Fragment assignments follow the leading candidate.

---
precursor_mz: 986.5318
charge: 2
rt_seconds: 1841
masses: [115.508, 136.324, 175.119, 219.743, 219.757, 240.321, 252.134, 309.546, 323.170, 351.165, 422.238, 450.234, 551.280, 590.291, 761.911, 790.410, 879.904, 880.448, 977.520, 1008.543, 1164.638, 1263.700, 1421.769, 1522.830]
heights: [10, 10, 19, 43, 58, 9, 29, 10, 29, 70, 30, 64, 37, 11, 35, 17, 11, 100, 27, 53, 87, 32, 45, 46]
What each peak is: 175.119 y(1) +R; 880.448 y(8); 1008.543 y(9) +K; 1164.638 y(11) +GV; 1263.700 y(12) +V; 1421.769 y(14) +GT; 1522.830 y(15) +T; 761.911 y(15)^2+; 351.165 b(4); 450.234 b(5) +V; 551.280 b(6) +T; 590.291 b(7)-H2O; 790.410 b(9)-H2O; 252.134 a(3); 323.170 a(4); 422.238 a(5); 977.520 precursor-H2O^2+
Potential peptides:
- (-17.03)-QPAAVTGTVGVKPTYGTVSR: high
Calculated mass: 1971.0425 Da
Order taken from the database: Q1-A4, G7-T8, G10-V11, P13-S19

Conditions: Sample conditions: organism: Homo sapiens; material: ancient dental calculus; protein fraction: insoluble (GuHCl). Cleavage enzyme: trypsin.